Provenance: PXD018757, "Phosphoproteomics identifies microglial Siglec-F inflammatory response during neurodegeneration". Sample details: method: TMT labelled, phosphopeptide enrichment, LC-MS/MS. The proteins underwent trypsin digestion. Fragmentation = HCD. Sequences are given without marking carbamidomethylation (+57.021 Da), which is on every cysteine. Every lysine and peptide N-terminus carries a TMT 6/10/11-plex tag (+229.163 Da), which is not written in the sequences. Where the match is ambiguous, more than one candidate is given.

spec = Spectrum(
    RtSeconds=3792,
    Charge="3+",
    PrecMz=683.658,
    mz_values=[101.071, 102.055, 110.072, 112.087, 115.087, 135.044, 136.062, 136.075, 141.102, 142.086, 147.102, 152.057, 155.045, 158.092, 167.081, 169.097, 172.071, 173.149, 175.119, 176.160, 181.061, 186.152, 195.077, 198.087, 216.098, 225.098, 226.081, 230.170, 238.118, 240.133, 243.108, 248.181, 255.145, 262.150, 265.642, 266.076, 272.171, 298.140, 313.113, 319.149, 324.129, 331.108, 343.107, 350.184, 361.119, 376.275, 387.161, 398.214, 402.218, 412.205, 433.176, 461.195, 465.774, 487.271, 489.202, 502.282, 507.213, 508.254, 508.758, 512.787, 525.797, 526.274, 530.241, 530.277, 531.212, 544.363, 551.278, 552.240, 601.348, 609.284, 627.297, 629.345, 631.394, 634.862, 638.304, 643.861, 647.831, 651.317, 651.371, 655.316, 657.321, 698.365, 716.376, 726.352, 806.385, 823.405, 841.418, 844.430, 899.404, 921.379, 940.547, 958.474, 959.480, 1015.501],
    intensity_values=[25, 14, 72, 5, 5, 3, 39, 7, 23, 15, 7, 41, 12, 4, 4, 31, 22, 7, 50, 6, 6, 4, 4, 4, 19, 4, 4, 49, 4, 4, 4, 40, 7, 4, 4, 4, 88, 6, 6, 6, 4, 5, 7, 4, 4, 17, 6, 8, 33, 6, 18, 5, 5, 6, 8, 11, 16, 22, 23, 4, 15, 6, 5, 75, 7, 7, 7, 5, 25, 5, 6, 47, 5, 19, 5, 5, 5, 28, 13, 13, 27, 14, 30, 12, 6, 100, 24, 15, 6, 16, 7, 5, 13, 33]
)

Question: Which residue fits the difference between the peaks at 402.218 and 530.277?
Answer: Gap: 128.059 | Match: glutamine (Q) | Residue mass: 128.059

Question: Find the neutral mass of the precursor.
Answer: 2047.952 Da; that is (m/z − 1.00728) times 3.

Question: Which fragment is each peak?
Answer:
175.119 → y1 +R
272.171 → y2 +P
921.379 → y8
461.195 → y8++
402.218 → b2 +GD
530.277 → b3 +Q
629.345 → b4 +V
716.376 → b5 +S
844.430 → b6 +Q
958.474 → b7 +N
1015.501 → b8 +G
158.092 → y1-NH3
255.145 → y2-NH3
398.214 → y4-H3PO4
526.274 → y5-H3PO4
655.316 → y6-H3PO4
726.352 → y7-H3PO4
823.405 → y8-H3PO4
412.205 → y8-H3PO4++
698.365 → b5-H2O
502.282 → a3
601.348 → a4
298.140 → PAE internal
387.161 → SQNG internal
101.071 → imm. Q
102.055 → imm. E
112.087 → imm. R-NH3
230.170 → whole tag

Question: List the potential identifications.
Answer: GDQVSQNGLPAEQGS(ph)PR
Certainty: 99%

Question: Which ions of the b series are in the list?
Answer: b2, b3, b4, b5, b6, b7 and b8.

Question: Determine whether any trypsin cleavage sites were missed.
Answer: It has none.